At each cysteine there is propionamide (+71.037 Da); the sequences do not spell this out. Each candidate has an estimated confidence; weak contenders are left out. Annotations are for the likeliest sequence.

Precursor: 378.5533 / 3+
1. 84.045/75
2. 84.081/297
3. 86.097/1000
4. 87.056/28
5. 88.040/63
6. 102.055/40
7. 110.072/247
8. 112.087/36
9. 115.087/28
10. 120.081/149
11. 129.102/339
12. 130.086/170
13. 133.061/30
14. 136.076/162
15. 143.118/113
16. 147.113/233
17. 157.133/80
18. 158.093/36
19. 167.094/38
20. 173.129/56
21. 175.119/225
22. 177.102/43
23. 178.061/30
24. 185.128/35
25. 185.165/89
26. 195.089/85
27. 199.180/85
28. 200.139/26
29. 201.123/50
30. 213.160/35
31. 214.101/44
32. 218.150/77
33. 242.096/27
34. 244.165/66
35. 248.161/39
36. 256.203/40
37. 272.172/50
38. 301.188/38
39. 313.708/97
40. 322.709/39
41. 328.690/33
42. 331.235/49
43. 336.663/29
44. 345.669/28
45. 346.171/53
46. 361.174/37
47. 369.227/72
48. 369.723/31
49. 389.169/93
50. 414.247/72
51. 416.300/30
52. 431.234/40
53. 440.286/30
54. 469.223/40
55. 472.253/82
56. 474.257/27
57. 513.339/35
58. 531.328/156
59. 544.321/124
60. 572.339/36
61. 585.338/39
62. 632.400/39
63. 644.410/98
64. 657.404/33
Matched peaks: 147.113 = y1 +K, 218.150 = y2 +A, 331.235 = y3 +L, 632.400 = y6 +TSI, 195.089 = b2 +GH, 389.169 = b4 +GH, 345.669 = b7^2+ +LTS, 129.102 = y1-H2O, 130.086 = y1-NH3, 200.139 = y2-H2O, 201.123 = y2-NH3, 513.339 = y5-H2O, 336.663 = b7-H2O^2+, 167.094 = a2, 361.174 = a4, 84.081 = K-NH3 immonium, 86.097 = L/I immonium, 110.072 = H immonium
ID: GHGHLTSILAK - firm
Chemical formula: C50H84N16O14
Monoisotopic mass: 1132.6353 Da
Bond coverage: 7 of 10
Organism: Homo sapiens
Precursor neutral mass: 1132.638 Da
Residues whose order the peaks leave open: G1-H2, G3-H4, T6-S7

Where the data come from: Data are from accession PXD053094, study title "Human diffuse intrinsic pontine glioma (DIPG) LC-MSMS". The origin of the sample is Homo sapiens. Conditions of this sample: material: anti-Flag immunoprecipitate from whole-cell lysate; extract: Flag affinity pull-down, SDS-PAGE gel bands. The digest was prepared with trypsin. Spectra were acquired by HCD fragmentation; the instrument was Q Exactive HF.